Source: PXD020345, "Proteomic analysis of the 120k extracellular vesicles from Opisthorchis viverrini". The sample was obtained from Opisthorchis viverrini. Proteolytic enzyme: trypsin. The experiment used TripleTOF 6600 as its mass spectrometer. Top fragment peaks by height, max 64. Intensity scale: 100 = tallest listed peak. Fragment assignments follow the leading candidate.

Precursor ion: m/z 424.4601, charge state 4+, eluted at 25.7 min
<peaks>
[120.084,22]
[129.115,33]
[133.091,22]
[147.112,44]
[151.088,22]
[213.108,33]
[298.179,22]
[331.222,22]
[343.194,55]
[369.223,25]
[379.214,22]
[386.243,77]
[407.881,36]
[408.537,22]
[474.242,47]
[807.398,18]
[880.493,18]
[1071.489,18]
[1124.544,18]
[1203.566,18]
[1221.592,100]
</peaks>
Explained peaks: y1 +K = 147.112, y3 +AL = 331.222, y7 = 880.493, y9 +DE = 1124.544, y10 +P = 1221.592, y10+++ = 407.881, b3 +KVD = 343.194, b4 +M = 474.242, y10-H2O = 1203.566, R immonium = 129.115
Top candidate: KVDMPDEMRDFALK (confidence 0.90)
Mods: none
Chemical formula: C73H119N19O23S2
Calculated monoisotopic mass: 1693.8168 Da
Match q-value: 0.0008
Protein: Dynein light chain (T265_10622, A0A074ZCK8)
Organism: Opisthorchis viverrini
Precursor neutral mass: 1693.811 Da